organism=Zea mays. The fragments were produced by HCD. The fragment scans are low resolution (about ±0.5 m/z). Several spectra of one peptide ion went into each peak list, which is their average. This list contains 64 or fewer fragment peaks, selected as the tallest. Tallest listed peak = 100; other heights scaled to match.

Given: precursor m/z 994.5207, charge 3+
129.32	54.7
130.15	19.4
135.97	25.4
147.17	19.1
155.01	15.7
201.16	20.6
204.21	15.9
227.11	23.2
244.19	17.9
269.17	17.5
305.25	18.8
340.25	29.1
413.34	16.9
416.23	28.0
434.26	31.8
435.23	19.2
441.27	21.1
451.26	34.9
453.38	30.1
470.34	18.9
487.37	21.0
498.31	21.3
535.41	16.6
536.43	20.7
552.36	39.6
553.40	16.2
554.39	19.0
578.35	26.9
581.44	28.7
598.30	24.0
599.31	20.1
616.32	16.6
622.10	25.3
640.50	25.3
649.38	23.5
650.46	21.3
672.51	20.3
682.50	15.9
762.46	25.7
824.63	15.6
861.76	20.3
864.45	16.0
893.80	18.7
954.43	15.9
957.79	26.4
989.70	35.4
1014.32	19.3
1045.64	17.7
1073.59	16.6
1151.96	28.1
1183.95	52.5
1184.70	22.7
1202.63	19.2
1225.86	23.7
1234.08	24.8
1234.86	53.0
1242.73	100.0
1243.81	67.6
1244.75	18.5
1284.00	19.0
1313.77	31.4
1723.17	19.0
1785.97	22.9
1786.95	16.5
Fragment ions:
1242.73	y12
1243.81	y12+i
1183.95	y22^2
989.70	y9
1313.77	y13
416.23	b4
578.35	y5
957.79	y18^2
762.46	y7
622.10	y12^2
1234.08	y23^2
598.30	b6-H2O
649.38	y6
1785.97	y17
498.31	b5-NH3
1014.32	y19^2
1202.63	b23^2
147.17	y1
1284.00	y24^2
305.25	y3
893.80	y17^2
269.17	b3
616.32	b6
1786.95	y17+i
204.21	y2
155.01	b2
Candidates:
- GPNM(ox)VTPEILKPDM(ox)IAPGVNILASWTGK (99%)
Modified residues: oxidation on M4 and oxidation on M14
Calculated monoisotopic mass: 2980.5402 Da
Explained intensity: 45%
Backbone bonds with an ion: 17 of 27